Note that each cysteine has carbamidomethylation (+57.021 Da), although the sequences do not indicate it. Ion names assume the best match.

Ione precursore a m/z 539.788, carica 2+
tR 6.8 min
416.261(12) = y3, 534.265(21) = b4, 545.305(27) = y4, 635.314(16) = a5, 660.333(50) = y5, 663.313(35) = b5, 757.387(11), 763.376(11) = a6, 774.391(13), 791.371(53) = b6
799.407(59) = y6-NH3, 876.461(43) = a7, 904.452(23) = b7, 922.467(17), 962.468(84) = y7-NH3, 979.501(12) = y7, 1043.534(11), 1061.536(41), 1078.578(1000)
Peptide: VYRDEQLR (confidence 99%)
Theoretical neutral mass: 1077.5567 Da
Intensity explained: 29%
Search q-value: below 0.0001
Source protein: DnaJ homolog subfamily B member 14 (Dnajb14, Q149L6)
Protein's organism: Mus musculus
Precursor neutral mass: 1077.561 Da
Stretches of unproven order: Y2-R3

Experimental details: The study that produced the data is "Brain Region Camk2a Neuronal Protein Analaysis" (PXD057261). organism=Mus musculus. Recorded for this sample: extract: BONCAT-labelled protein enrichment (DBCO beads). Protein cleavage by trypsin. Mass spectrometer used: timsTOF Pro.